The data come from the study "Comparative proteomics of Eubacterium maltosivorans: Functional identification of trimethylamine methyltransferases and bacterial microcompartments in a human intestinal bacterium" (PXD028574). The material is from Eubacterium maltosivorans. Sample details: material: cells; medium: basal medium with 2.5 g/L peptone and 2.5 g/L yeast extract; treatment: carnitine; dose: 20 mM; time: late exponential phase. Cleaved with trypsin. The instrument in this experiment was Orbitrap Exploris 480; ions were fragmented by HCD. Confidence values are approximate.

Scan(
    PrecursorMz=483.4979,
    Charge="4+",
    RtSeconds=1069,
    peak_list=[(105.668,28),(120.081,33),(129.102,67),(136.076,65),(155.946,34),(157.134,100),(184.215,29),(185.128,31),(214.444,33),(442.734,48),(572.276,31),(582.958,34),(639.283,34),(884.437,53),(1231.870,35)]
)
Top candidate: ALYHKVDGYPSKDFYK
Match confidence: 90%
Not ruled out: none
PTMs: none
Molecular formula: C92H131N21O25
Mass error: -0.0 ppm
From protein: Ribulokinase (araB, A0A4P9C5G8)
Species: Eubacterium maltosivorans
Observed mass: 1929.962 Da
Order not shown by the fragments: A1-L2, Y3-G8, P10-K12, D13-K16
Matched peaks:
Imm-F	120.081
y_1-18	129.102
Imm-Y	136.076
a_2	157.134
b_2	185.128
b_8^2	442.734
y_4	572.276
y_14^3	582.958
y_7	884.437